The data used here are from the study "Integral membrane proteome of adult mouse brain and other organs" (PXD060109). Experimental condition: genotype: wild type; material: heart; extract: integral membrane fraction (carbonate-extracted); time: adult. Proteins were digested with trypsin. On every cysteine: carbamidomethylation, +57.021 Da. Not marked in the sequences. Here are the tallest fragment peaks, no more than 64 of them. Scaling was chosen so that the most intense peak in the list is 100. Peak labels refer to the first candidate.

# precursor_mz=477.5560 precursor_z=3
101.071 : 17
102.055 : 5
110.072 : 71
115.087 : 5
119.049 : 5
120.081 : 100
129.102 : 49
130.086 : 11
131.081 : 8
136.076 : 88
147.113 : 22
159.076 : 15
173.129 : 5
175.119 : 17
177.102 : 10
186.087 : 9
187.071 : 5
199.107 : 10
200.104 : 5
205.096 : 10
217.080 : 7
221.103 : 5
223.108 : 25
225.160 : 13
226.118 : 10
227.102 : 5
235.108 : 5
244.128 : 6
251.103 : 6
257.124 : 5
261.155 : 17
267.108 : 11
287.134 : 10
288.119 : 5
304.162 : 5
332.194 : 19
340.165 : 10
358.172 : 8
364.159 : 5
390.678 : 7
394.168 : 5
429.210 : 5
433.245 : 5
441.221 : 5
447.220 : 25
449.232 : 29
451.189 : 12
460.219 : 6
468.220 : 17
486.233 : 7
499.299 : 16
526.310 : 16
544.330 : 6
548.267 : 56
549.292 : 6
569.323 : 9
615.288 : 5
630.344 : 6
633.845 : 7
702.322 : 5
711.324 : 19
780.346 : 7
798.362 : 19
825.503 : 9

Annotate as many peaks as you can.
y1 147.113
y2 261.155
y2^2+ 131.081
y3 332.194
y4 447.220
y5 548.267
y6 711.324
y7 798.362
b2 159.076
b3 287.134
b4 358.172
b5 429.210
b6 486.233
y1-H2O 129.102
y1-NH3 130.086
y2-NH3 244.128
y7-H2O 780.346
y7-H2O^2+ 390.678
b4-H2O 340.165
b6-H2O 468.220
b7-H2O 615.288
b8-H2O 702.322
internal GF-CO 177.102
internal GQ 186.087
internal DA 187.071
internal QA 200.104
internal GF 205.096
internal TD 217.080
internal SY-CO 223.108
internal FS 235.108
internal SY 251.103
internal GQA 257.124
internal TDA 288.119
imm(Q) 101.071
imm(F) 120.081
imm(Y) 136.076

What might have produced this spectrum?
1. TGQAAGFSYTDANK: almost certain, 99%

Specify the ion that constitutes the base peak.
The peak at m/z 120.081 is imm(F): the immonium ion of phenylalanine.

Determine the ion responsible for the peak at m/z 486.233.
The peak at m/z 486.233 is assigned to b6, which represents the first 6 residues (TGQAAG), charge 1+.